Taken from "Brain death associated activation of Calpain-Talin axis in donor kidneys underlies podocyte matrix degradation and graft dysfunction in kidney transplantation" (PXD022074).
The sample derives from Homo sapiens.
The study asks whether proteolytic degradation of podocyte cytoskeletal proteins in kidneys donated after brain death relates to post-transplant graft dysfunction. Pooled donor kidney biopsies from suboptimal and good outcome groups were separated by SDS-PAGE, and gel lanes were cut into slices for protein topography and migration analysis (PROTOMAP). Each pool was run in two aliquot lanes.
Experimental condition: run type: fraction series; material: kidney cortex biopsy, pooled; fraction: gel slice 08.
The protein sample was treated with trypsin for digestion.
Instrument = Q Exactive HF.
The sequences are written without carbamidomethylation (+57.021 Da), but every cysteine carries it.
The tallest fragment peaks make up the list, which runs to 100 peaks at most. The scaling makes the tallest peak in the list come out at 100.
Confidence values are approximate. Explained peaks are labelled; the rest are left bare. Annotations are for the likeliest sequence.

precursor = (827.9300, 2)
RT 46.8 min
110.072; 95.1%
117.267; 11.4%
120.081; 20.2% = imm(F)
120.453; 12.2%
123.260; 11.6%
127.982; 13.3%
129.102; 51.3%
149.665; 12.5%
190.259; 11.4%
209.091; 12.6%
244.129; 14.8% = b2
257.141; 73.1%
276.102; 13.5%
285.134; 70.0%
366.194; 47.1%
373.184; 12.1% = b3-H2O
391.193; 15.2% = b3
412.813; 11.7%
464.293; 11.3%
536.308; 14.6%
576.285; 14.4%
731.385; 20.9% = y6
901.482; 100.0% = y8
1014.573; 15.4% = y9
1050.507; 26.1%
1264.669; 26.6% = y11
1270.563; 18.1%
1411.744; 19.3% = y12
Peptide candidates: {"DKFSYIGLSQNNLR": "90%"}
Molecular formula: C73H115N21O23
Theoretical neutral mass: 1653.8475 Da
Matched intensity: 32%
Bonds covered: 5 of 13
Precursor neutral mass: 1653.845 Da
Order not shown by the fragments: D1-K2, S4-Y5, G7-L8, S9-R14